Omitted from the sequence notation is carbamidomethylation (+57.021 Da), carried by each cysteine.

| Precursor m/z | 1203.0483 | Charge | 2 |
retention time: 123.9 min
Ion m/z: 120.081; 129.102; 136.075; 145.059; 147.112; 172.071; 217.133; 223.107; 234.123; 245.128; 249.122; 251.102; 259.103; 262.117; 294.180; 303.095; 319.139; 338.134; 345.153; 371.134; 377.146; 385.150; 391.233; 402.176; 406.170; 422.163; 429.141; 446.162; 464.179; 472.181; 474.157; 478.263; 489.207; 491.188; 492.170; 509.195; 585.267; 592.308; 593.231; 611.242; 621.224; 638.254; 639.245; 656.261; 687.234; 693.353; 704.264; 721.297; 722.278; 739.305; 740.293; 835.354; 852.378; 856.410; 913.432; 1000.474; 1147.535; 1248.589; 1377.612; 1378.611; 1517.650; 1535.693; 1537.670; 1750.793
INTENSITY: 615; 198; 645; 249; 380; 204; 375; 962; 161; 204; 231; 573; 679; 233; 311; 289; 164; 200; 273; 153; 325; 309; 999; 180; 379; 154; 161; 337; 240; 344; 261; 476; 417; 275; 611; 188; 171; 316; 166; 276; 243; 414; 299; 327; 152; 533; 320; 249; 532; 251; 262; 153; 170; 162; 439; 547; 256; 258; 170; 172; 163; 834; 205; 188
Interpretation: SYSGNFTIGTETFSGYTNSPFK (99%)
Molecular formula: C109H153N25O37; Theoretical neutral mass: 2404.0859 Da; Precursor error: -1.6 ppm; Backbone bonds with an ion: 17 of 21; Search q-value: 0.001; Order not shown by the fragments: S1-Y2, G4-N5, T7-I8, G9-T10
Fragment ions: imm. F (120.081); y1-H2O (129.102); imm. Y (136.075); SG internal (145.059); y1 (147.112); GN internal (172.071); PF-CO internal (217.133); a2 (223.107); NF-CO internal (234.123); PF internal (245.128); FT internal (249.122); b2 (251.102); SGN internal (259.103); NF internal (262.117); y2 (294.180); GNF internal (319.139); b3 (338.134); b4-H2O (377.146); y3 (391.233); SGNF internal (406.170); YSGN internal (422.163); y4 (478.263); b5-H2O (491.188); b5-NH3 (492.170); b5 (509.195); y5 (592.308); b6-H2O (638.254); b6-NH3 (639.245); b6 (656.261); y6 (693.353); b7-H2O (739.305); b7-NH3 (740.293); b8-H2O (852.378); y7 (856.410); y8 (913.432); y9 (1000.474); y10 (1147.535); y11 (1248.589); y12 (1377.612); y12 isotope (1378.611); y14 (1535.693)

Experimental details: Digestion enzyme: trypsin. The measurements used Q Exactive as the mass spectrometer and HCD for fragmentation.